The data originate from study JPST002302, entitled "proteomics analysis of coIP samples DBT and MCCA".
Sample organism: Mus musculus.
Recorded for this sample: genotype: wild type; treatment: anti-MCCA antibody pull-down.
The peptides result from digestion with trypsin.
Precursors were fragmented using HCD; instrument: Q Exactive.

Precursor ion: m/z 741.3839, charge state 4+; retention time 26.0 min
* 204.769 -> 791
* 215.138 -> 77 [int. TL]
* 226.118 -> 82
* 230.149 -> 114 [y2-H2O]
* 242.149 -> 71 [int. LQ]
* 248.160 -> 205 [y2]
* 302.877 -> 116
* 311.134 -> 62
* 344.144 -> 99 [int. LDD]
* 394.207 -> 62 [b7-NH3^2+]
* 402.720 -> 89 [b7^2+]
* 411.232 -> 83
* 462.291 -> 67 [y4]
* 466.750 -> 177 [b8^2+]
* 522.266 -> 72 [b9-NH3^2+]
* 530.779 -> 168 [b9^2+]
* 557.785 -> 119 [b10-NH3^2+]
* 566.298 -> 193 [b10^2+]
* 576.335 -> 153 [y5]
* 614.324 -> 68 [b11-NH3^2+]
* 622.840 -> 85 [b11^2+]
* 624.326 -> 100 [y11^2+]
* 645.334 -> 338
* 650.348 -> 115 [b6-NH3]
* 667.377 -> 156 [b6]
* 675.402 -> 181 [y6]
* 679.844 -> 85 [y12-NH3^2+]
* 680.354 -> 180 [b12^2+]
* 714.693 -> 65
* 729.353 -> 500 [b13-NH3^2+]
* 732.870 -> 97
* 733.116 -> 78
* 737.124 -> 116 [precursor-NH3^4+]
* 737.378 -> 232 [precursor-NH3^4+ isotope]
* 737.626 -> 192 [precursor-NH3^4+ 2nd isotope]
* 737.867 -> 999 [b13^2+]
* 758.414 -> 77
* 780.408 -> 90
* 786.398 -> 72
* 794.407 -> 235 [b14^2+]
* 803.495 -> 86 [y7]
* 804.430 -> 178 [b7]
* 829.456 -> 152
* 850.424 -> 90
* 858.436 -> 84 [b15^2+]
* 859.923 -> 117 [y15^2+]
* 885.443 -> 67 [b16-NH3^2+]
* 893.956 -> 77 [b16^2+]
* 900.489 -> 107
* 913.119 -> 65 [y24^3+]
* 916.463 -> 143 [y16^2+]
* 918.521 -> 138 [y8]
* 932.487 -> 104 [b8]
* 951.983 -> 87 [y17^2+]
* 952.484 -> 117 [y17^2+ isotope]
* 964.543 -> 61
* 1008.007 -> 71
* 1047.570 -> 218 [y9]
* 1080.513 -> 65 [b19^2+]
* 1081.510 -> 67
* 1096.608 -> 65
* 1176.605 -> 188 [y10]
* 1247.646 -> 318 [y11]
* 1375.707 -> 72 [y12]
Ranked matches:
- [Delta:H(2)C(2)]-KALQEAHQQALDDLQAEEDKVNTLTK, 90%
Modified residues: an acetaldehyde adduct on the N-terminus
Theoretical neutral mass: 2961.5043 Da
Cleavages seen: 19 of 25
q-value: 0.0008
Measured neutral mass: 2961.506 Da
Stretches of unproven order: K1-A2, L3-A6, T23-L24, T25-K26